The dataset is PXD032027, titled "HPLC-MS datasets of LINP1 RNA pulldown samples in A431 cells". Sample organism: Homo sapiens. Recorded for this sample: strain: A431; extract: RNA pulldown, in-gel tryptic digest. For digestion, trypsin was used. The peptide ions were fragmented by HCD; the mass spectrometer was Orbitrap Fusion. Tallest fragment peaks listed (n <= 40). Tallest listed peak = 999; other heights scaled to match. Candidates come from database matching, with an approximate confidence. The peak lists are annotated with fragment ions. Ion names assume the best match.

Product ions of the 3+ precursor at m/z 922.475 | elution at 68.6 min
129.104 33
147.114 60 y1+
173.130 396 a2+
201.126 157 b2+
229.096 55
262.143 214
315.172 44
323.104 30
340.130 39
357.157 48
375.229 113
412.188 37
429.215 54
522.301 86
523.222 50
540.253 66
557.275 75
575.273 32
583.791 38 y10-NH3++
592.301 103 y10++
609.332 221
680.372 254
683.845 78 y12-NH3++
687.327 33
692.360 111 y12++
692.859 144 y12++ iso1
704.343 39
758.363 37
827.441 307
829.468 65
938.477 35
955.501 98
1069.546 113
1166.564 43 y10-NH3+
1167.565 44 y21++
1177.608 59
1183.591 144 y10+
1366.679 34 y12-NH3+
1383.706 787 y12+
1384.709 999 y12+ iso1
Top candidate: LSGSSPFSSAFNSLSLDKESGLLM[+15.9949]FK 60%
Neutral mass: 2764.403 Da